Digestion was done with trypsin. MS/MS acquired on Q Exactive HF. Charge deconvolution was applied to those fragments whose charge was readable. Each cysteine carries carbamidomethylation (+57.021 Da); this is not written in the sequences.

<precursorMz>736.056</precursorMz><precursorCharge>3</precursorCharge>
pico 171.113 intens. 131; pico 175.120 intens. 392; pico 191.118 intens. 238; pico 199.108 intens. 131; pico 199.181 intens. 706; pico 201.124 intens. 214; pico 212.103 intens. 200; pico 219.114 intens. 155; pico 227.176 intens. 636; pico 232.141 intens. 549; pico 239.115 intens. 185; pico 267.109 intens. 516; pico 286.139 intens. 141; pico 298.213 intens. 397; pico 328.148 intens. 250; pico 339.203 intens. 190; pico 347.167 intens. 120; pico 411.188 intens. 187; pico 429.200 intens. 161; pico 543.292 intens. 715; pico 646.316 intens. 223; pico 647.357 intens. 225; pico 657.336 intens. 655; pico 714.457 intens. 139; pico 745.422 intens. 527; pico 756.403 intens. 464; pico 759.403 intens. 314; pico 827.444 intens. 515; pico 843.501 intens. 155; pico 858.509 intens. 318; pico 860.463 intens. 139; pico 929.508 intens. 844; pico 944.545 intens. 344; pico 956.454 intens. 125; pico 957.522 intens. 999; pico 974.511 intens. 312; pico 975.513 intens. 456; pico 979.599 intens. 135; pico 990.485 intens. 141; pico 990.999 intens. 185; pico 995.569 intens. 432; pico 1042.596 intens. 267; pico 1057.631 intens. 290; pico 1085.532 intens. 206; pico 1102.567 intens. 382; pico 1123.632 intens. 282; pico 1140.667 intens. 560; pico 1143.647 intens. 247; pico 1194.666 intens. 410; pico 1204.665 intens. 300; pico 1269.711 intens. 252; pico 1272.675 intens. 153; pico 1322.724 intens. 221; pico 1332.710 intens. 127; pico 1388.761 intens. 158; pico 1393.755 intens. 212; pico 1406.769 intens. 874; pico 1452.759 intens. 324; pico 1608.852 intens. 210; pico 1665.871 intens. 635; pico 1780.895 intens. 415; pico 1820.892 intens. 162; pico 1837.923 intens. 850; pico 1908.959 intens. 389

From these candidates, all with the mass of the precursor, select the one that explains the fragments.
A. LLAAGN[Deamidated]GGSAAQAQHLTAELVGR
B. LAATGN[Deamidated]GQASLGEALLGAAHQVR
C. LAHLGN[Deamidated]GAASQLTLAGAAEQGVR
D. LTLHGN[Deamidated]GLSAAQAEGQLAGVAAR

Answer: A

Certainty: 0.85
Peak labels: 175.12 = y1+ | 199.18 = a2+ | 227.18 = b2+ | 232.14 = y2+ | 298.21 = b3+ | 745.42 = y7+ | 858.51 = y8+ | 995.57 = y9+ | 1123.63 = y10+ | 1194.67 = y11+ | 1322.72 = y12+ | 1393.76 = y13+ | 1608.85 = y16+ | 1665.87 = y17+ | 1780.90 = y18+ | 1820.89 = y19-NH3+ | 1837.92 = y19+ | 1908.96 = y20+